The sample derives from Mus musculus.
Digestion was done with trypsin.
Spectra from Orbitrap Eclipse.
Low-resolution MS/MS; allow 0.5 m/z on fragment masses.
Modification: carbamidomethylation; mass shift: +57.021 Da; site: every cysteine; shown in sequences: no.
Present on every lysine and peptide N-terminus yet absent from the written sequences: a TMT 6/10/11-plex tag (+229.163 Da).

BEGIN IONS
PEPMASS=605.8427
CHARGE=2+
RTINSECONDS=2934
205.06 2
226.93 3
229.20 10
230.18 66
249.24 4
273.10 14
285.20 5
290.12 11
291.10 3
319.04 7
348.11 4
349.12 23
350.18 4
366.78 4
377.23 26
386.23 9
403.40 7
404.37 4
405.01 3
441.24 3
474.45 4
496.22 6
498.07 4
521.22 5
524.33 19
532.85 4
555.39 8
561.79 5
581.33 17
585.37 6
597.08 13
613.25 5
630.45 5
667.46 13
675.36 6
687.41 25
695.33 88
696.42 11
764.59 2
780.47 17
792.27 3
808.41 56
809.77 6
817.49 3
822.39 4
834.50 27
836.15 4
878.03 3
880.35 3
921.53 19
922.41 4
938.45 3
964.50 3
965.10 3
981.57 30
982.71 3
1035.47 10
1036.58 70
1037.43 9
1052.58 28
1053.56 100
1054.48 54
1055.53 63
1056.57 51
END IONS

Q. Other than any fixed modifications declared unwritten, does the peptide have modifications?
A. None.

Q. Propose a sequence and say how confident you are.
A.
#1 FFGNILDR 0.99

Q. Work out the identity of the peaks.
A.
273.10  y2-NH3
290.12  y2
349.12  a1
377.23  b1
386.23  y3-NH3
496.22  a2
524.33  b2
581.33  b3
597.08  parent-H2O++
613.25  y5-NH3
630.45  y5
687.41  y6
695.33  b4
696.42  b4 isotope
780.47  a5
808.41  b5
817.49  y7-NH3
834.50  y7
921.53  b6
922.41  b6 isotope
1036.58  b7
1037.43  b7 isotope

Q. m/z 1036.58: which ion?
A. m/z 1036.58, ion b7, the first 7 residues (FFGNILD), charge 1+.